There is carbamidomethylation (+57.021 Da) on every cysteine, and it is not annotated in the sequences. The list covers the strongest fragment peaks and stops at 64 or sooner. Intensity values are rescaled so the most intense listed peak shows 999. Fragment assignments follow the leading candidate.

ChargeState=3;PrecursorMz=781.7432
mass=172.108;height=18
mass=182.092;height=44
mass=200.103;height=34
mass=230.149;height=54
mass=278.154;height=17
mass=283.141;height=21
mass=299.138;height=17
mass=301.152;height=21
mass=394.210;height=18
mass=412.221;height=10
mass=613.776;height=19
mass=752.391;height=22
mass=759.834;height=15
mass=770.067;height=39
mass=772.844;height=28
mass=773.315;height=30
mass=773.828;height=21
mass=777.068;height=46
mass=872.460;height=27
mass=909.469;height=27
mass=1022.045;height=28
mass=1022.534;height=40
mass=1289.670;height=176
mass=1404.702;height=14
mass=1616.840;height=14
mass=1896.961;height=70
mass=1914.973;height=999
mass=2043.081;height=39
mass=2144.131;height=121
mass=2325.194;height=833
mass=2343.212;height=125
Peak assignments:
- 172.108: a2
- 182.092: b2-H2O
- 200.103: b2
- 230.149: int(TK)
- 283.141: b3-H2O
- 299.138: int(PNS)
- 301.152: b3
- 412.221: b4-NH3
- 752.391: y13 2+
- 872.460: y8
- 909.469: y16 2+
- 1022.045: y18 2+
- 1289.670: y11
- 1404.702: y12
- 1616.840: y14
- 1896.961: y17-H2O
- 1914.973: y17
- 2043.081: y18
- 2144.131: y19
- 2343.212: prec
Possible identities:
1) QATKPNSLVDNFRPTQSLNGR: probable
Formula: C99H163N33O33
Mass error: -0.6 ppm
Intensity explained: 63%
Bond coverage: 9 of 20
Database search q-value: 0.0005
Measured neutral mass: 2342.208 Da

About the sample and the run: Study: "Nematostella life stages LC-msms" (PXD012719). The sample material stems from Nematostella vectensis. The peptides result from digestion with trypsin. MS/MS acquired on Q Exactive. Multiply charged fragments may be listed at their singly charged m/z, since the data were charge-deconvoluted.